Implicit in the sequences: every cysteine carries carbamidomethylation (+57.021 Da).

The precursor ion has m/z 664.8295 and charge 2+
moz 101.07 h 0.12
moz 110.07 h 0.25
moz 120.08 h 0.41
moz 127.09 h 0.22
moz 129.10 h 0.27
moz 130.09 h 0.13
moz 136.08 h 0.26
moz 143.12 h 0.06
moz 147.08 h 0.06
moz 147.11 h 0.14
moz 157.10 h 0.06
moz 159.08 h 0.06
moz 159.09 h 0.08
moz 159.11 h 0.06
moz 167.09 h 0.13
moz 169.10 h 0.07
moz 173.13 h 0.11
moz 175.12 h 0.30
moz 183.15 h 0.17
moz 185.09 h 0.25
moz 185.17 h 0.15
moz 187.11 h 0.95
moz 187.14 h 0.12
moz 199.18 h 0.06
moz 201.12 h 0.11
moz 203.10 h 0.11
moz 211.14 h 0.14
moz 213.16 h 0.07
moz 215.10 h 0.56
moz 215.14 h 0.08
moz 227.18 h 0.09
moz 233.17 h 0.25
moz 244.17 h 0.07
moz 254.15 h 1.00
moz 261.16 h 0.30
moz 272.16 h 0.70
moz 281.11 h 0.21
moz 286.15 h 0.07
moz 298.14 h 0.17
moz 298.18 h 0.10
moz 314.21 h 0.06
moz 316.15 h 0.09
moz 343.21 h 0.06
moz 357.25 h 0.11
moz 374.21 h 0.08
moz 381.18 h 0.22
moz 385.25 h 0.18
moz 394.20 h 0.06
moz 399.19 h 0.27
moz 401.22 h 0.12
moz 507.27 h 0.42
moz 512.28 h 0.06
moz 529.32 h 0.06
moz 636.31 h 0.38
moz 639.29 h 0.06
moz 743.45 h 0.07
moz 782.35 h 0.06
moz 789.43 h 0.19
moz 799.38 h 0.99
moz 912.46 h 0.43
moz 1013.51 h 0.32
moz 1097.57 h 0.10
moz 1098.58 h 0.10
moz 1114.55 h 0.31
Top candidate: DVTTLYEGFQR
Confidence in the match: 99%
Next best: none
Mods: none; Theoretical neutral mass: 1327.6408 Da; Bond coverage: 7 of 10; Source protein: Long-chain-fatty-acid--CoA ligase 1 (ACSL1, P33121); Protein positions: 88-98; Observed mass: 1327.644 Da
Annotated peaks:
moz 101.07 h 0.12 ann immonium Q
moz 110.07 h 0.25 ann ?
moz 120.08 h 0.41 ann immonium F
moz 127.09 h 0.22 ann ?
moz 129.10 h 0.27 ann ?
moz 130.09 h 0.13 ann ?
moz 136.08 h 0.26 ann immonium Y
moz 143.12 h 0.06 ann ?
moz 147.08 h 0.06 ann ?
moz 147.11 h 0.14 ann ?
moz 157.10 h 0.06 ann ?
moz 159.08 h 0.06 ann ?
moz 159.09 h 0.08 ann ?
moz 159.11 h 0.06 ann ?
moz 167.09 h 0.13 ann ?
moz 169.10 h 0.07 ann ?
moz 173.13 h 0.11 ann int. VT-CO
moz 175.12 h 0.30 ann y1+
moz 183.15 h 0.17 ann ?
moz 185.09 h 0.25 ann int. TT-H2O
moz 185.17 h 0.15 ann ?
moz 187.11 h 0.95 ann a2+
moz 187.14 h 0.12 ann ?
moz 199.18 h 0.06 ann ?
moz 201.12 h 0.11 ann int. VT
moz 203.10 h 0.11 ann int. TT
moz 211.14 h 0.14 ann ?
moz 213.16 h 0.07 ann ?
moz 215.10 h 0.56 ann b2+
moz 215.14 h 0.08 ann ?
moz 227.18 h 0.09 ann ?
moz 233.17 h 0.25 ann ?
moz 244.17 h 0.07 ann ?
moz 254.15 h 1.00 ann ?
moz 261.16 h 0.30 ann ?
moz 272.16 h 0.70 ann ?
moz 281.11 h 0.21 ann ?
moz 286.15 h 0.07 ann y2-NH3+
moz 298.14 h 0.17 ann b3-H2O+
moz 298.18 h 0.10 ann ?
moz 314.21 h 0.06 ann ?
moz 316.15 h 0.09 ann b3+
moz 343.21 h 0.06 ann ?
moz 357.25 h 0.11 ann ?
moz 374.21 h 0.08 ann ?
moz 381.18 h 0.22 ann ?
moz 385.25 h 0.18 ann ?
moz 394.20 h 0.06 ann ?
moz 399.19 h 0.27 ann b4-H2O+
moz 401.22 h 0.12 ann ?
moz 507.27 h 0.42 ann y4+
moz 512.28 h 0.06 ann ?
moz 529.32 h 0.06 ann ?
moz 636.31 h 0.38 ann y5+
moz 639.29 h 0.06 ann ?
moz 743.45 h 0.07 ann ?
moz 782.35 h 0.06 ann y6-NH3+
moz 789.43 h 0.19 ann ?
moz 799.38 h 0.99 ann y6+
moz 912.46 h 0.43 ann y7+
moz 1013.51 h 0.32 ann y8+
moz 1097.57 h 0.10 ann ?
moz 1098.58 h 0.10 ann ?
moz 1114.55 h 0.31 ann y9+

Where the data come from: Sample from Homo sapiens. Sample details: material: liver tissue; method: LC-MS/MS, Q Exactive HF. Fragmentation by HCD.